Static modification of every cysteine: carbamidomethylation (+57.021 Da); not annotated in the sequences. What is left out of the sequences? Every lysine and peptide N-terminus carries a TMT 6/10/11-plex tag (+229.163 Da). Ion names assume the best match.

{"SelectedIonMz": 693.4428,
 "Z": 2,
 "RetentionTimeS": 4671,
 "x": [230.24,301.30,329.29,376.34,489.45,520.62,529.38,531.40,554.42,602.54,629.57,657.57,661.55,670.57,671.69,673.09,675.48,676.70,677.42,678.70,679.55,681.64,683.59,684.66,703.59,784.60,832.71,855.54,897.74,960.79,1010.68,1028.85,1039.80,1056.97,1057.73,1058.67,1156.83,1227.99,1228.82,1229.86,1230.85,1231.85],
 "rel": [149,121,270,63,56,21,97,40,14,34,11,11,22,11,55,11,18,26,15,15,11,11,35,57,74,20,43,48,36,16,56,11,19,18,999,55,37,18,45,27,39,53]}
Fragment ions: a1 at 301.30 | b1 at 329.29 | y1 at 376.34 | y2 at 489.45 | y7++ at 529.38 | b3 at 554.42 | y3 at 602.54 | b4 at 683.59 | precursor-H2O++ at 684.66 | y4 at 703.59 | b5 at 784.60 | y5 at 832.71 | b6 at 897.74 | b7 at 1010.68 | y7 at 1057.73 | y7 iso1 at 1058.67
Sequences that fit:
* VPQETLLK | 99%
Mods: only the fixed ones
Precursor error: +1.1 ppm
Protein's organism: Mus musculus
Measured neutral mass: 1384.871 Da
Order not shown by the fragments: P2-Q3

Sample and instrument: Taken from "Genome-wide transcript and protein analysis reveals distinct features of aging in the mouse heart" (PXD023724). The sample was obtained from Mus musculus. The sample: strain: Diversity Outbred; material: heart; mixed in run: 10 mice of ages 6, 12 and 18 months, both sexes. The proteins underwent trypsin digestion. MS/MS on Orbitrap Fusion, fragmentation by CID. Low-resolution MS/MS; allow 0.5 m/z on fragment masses.